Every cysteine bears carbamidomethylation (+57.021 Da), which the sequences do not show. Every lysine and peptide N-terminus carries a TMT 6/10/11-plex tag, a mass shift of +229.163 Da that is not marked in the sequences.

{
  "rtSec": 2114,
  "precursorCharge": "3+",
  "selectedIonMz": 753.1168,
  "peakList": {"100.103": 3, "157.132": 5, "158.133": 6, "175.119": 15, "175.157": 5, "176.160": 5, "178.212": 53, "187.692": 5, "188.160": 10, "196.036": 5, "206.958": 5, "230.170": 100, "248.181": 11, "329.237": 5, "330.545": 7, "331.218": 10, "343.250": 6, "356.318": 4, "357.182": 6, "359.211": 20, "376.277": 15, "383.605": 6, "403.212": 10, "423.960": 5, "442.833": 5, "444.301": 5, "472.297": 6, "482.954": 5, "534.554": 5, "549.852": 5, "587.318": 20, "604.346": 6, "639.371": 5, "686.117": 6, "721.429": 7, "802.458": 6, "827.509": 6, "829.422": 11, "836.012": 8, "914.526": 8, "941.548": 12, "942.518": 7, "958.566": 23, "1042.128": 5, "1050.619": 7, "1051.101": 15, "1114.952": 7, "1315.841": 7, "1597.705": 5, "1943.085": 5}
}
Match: ELDQNLKPTKPMR, 0.99
Chemical formula: C91[13C]12H176N23[15N]3O27S | Mass error: +2.4 ppm | Matched intensity: 50% | Bonds covered: 8 of 12 | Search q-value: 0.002 | Protein: Phosphoglycerate mutase 2 (Pgam2, O70250) | Location: 219-231 | Organism: Mus musculus | Observed mass: 2256.329 Da | Specificity: one end was not made by the enzyme | Order not fixed by the main ion series: Q4-N5, P8-K10, P11-M12
Peak assignments: y1 175.119, intact tag 230.170, a1 331.218, b1 359.211, y3 403.212, a2 444.301, b2 472.297, b3 587.318, y10-NH3²⁺ 827.509, b5 829.422, y10²⁺ 836.012, y6-NH3 941.548, b6 942.518, y6 958.566, b12²⁺ 1042.128, y7 1315.841

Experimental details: The sample was prepared from Mus musculus. Experimental condition: run type: fraction series; material: soleus muscle. Proteolytic enzyme: trypsin. Setup: LTQ Orbitrap Elite, HCD.